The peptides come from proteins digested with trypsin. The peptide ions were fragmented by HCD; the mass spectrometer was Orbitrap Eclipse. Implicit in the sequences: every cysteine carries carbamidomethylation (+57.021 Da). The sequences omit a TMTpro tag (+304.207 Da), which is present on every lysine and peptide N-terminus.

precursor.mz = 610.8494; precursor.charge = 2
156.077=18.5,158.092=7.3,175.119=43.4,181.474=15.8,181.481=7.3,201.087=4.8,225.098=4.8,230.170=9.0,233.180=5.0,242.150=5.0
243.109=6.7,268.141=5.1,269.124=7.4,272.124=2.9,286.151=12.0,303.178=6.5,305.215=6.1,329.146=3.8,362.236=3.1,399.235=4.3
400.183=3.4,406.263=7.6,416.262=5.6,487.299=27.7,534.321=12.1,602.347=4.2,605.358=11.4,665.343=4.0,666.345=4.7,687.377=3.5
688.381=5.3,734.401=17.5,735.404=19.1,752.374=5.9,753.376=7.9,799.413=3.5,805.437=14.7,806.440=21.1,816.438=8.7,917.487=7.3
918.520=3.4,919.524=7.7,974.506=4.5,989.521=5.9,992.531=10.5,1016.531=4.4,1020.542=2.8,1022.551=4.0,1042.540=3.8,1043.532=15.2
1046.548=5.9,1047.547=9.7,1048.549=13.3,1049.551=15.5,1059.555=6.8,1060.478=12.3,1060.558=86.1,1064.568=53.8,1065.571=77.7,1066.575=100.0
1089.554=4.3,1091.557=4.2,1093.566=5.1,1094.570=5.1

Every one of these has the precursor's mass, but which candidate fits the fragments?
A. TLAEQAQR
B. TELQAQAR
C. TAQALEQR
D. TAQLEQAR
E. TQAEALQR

The answer is E. The b and y ion matches total 4 for A, 2 for B, 5 for C, 3 for D and 11 for E.

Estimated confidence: almost certain, 99%
Assigned peaks: y1-NH3 = 158.09, y1 = 175.12, internal AEA = 272.12, y2-NH3 = 286.15, y2 = 303.18, whole tag = 305.22, internal QAE = 329.15, y3-NH3 = 399.24, internal QAEA = 400.18, b1 = 406.26, y3 = 416.26, y4 = 487.30, b2 = 534.32, b3 = 605.36, y6 = 687.38, b4 = 734.40, b5 = 805.44, b6 = 918.52